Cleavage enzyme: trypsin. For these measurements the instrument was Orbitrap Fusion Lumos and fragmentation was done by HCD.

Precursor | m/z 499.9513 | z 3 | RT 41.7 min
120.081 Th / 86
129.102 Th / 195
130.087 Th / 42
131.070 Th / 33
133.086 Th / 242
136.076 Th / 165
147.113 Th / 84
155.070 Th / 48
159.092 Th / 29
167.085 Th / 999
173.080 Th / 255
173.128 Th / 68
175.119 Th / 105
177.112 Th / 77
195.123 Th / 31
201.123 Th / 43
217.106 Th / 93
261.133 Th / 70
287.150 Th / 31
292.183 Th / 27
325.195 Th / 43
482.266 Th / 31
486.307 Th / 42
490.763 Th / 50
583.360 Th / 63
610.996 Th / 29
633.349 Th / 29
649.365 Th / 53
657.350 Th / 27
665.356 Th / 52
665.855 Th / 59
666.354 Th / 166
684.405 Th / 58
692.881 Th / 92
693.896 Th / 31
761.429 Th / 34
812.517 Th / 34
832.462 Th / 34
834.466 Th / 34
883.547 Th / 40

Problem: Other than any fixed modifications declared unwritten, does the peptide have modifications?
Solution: Negative.

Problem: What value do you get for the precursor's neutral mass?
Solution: Computed: 1496.832 Da. Method: (m/z − 1.00728) × 3.

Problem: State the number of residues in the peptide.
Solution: It has 13 residues.

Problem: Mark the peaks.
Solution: y1+ +R = 175.119; y4+ +PIT = 486.307; y5+ +P = 583.360; y5++ = 292.183; y6+ +T = 684.405; y8+ +AK = 883.547; y11++ +DIW = 649.365; y12++ +S = 692.881; b2+ +LS = 201.123; a2+ = 173.128; W immonium = 159.092

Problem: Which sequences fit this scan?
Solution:
1. LSDIWAKTPPITR [very high]